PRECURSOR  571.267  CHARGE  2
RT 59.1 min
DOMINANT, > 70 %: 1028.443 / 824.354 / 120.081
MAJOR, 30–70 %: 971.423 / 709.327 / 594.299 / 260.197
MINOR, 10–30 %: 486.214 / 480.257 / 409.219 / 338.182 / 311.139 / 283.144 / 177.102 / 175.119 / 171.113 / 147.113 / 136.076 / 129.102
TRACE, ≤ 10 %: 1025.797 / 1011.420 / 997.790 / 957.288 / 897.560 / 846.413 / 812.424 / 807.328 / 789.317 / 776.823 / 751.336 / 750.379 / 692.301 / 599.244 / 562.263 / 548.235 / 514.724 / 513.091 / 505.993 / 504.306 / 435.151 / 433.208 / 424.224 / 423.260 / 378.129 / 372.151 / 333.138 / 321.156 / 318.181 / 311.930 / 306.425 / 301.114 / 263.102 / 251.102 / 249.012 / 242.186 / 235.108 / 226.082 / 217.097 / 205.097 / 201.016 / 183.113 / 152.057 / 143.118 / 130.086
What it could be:
1) LGFDDNAAYR (confidence 0.99)
Mods: none
Elemental formula: C50H72N14O17
Calculated mass: 1140.5200 Da
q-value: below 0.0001
Taxon: Chlamydomonas reinhardtii
Measured neutral mass: 1140.519 Da
Order not shown by the fragments: none
Fragment matches: 120.08: Imm-F, 136.08: Imm-Y, 143.12: a2, 171.11: b2, 175.12: y1, 177.10: internal-GF-CO, 205.10: internal-GF, 235.11: internal-AY, 263.10: internal-FD, 301.11: internal-DNA, 318.18: b3, 321.16: y2-NH3, 338.18: y2, 372.15: internal-DNAA, 378.13: internal-FDD, 409.22: y3, 433.21: b4, 435.15: internal-GFDD, 480.26: y4, 486.21: y8(2+), 514.72: y9(2+), 548.24: b5, 562.26: p-H2O(2+), 594.30: y5, 692.30: y6-NH3, 709.33: y6, 807.33: y7-NH3, 824.35: y7, 971.42: y8, 1011.42: y9-NH3, 1028.44: y9

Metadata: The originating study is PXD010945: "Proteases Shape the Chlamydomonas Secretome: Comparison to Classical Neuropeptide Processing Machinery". Organism: Chlamydomonas reinhardtii. Recorded for this sample: material: soluble secretome of mating gametes; extract: SDS-PAGE gel slice, tryptic digest. The digesting enzyme was trypsin. Spectra were acquired on Orbitrap Fusion.